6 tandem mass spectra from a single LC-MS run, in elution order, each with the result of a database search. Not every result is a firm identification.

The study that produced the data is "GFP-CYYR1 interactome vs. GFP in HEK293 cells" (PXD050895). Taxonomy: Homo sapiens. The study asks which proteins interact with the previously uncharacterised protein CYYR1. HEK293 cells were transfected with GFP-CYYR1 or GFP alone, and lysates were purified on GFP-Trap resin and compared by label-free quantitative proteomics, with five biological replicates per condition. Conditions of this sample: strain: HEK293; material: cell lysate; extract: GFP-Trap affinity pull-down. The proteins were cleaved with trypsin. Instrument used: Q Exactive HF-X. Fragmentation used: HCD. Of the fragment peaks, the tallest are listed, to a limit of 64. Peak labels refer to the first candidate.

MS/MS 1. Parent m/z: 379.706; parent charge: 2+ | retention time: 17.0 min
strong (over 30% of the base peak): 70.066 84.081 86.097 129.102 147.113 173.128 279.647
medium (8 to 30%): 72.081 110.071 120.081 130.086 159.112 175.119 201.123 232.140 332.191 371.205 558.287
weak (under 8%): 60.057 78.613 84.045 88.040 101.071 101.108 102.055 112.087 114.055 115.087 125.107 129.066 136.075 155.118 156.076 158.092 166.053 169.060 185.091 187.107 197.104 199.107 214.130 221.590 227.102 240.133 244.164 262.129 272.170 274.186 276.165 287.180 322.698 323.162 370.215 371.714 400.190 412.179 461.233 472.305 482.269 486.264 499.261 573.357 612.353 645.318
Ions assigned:
  147.113 y(1)
  332.191 y(3)
  461.233 y(4)
  558.287 y(5)
  279.647 y(5)++
  645.318 y(6)
  323.162 y(6)++
  201.123 b(2)
  129.102 y(1)-H2O
  130.086 y(1)-NH3
  173.128 a(2)
  185.091 SP internal
  199.107 PE-CO internal
  227.102 PE internal
  412.179 PEGQ internal
  70.066 P immonium
  84.045 E-H2O immonium
  84.081 K-NH3 immonium
  86.097 L/I immonium
  101.071 Q immonium
  101.108 K immonium
  102.055 E immonium
Candidates, best first: {"LSPEGQK": "95%"}
Modifications: none

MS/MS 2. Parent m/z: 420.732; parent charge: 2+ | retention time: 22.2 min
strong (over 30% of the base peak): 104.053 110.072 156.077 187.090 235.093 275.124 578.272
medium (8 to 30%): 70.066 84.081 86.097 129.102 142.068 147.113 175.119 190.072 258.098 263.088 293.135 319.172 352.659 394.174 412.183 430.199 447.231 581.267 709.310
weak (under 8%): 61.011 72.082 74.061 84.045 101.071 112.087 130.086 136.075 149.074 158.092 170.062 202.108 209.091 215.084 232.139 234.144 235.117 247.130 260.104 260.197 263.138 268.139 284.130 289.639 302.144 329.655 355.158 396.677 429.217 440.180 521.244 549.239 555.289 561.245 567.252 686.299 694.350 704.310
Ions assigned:
  147.113 y(1)
  260.197 y(2)
  581.267 b(5)
  694.350 b(6)
  129.102 y(1)-H2O
  130.086 y(1)-NH3
  101.071 a(1)
  72.082 V immonium
  84.045 E-H2O immonium
  84.081 K-NH3 immonium
  86.097 L/I immonium
  110.072 H immonium
Candidates, best first: {"QSHEVLK": "30%"}

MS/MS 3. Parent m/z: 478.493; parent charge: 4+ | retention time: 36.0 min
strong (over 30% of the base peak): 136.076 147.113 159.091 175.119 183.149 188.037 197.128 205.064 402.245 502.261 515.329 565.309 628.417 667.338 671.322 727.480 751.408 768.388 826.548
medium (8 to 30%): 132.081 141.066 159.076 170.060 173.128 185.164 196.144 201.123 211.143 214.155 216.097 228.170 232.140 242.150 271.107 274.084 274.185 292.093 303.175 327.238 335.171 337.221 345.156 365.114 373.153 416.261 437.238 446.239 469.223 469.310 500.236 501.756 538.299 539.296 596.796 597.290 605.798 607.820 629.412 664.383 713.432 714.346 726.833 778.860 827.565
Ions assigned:
  147.113 y(1)
  605.798 y(9)++
  671.322 y(10)++
  778.860 y(12)++
  242.150 b(2)
  596.796 y(9)-H2O++
  597.290 y(9)-NH3++
  726.833 y(11)-NH3++
  337.221 b(3)-H2O
  214.155 a(2)
  327.238 a(3)
  136.076 Y immonium
Candidates, best first: {"QLLSQMEEKEEQYKK": "90%"}
Modifications: none

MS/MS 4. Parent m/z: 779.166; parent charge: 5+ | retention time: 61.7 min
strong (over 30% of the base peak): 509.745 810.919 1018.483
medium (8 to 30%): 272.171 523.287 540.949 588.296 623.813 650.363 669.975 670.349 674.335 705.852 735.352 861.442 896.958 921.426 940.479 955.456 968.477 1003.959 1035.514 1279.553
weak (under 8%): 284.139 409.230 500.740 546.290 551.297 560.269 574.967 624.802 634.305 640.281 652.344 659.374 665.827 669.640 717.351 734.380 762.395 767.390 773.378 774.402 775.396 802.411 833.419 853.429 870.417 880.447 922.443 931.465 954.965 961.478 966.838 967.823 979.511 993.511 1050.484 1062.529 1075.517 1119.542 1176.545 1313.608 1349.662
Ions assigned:
  634.305 y(5)
  735.352 y(6)
  921.426 y(7)
  1018.483 y(8)
  509.745 y(8)++
  1119.542 y(9)
  560.269 y(9)++
  551.297 b(5)
  650.363 b(6)
  588.296 b(11)++
  623.813 b(12)++
  674.335 b(13)++
  1075.517 b(20)++
  717.351 b(20)+++
  1313.608 b(24)++
  500.740 y(8)-H2O++
  624.802 y(10)-H2O++
  665.827 b(13)-NH3++
Candidates, best first: {"KEHGVVPQADNATPSERFEGPYTDFTPWTTEEQK": "90%"}
Modifications: none

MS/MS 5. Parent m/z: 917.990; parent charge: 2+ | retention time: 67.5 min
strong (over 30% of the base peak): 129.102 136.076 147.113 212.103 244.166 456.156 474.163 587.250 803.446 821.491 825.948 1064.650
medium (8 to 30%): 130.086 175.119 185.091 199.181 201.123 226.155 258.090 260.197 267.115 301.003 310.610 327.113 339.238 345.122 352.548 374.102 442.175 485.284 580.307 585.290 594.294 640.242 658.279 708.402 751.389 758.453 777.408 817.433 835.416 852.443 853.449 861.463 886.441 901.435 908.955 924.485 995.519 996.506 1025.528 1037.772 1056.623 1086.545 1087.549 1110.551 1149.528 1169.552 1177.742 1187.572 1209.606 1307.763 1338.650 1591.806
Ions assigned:
  147.113 y(1)
  244.166 y(2)
  1064.650 y(10)
  1177.742 y(11)
  777.408 y(15)++
  825.948 y(16)++
  861.463 y(17)++
  185.091 b(2)
  442.175 b(5)
  1591.806 b(16)
  129.102 y(1)-H2O
  130.086 y(1)-NH3
  226.155 y(2)-H2O
  339.238 y(3)-H2O
  817.433 y(16)-NH3++
  640.242 b(7)-H2O
  258.090 PCG internal
  345.122 PCGS internal
  474.163 PCGSE internal
  580.307 PANSPL internal
  587.250 PCGSEL internal
Candidates, best first: {"[Acetyl]-AAPCGSELPANSPLKIPK": "90%"}
Modifications: acetylation on the N-terminus

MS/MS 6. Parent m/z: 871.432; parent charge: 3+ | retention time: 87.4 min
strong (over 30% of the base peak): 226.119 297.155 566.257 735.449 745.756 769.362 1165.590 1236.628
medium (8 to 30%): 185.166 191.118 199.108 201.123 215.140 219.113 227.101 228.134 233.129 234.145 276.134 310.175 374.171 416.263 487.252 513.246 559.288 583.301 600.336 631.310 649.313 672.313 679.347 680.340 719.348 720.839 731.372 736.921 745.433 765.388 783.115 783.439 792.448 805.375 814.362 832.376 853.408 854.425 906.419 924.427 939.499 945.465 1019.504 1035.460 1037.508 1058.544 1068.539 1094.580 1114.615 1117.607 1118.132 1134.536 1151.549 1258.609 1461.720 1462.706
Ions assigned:
  234.145 y(2)
  566.257 y(6)
  679.347 y(7)
  939.499 y(9)
  1068.539 y(10)
  1165.590 y(11)
  583.301 y(11)++
  1236.628 y(12)
  1461.720 y(14)
  731.372 y(14)++
  199.108 b(2)
  649.313 b(6)
  924.427 b(9)
  1037.508 b(10)
  1151.549 b(11)
  631.310 b(6)-H2O
  805.375 b(8)-H2O
  906.419 b(9)-H2O
  1019.504 b(10)-H2O
  1134.536 b(11)-NH3
  297.155 PQA internal
  374.171 PEF internal
  487.252 PEFI internal
  600.336 PEFIL internal
Candidates, best first: {"TPSYSISSTLNPQAPEFILGCTASK": "99%"}
Modifications: none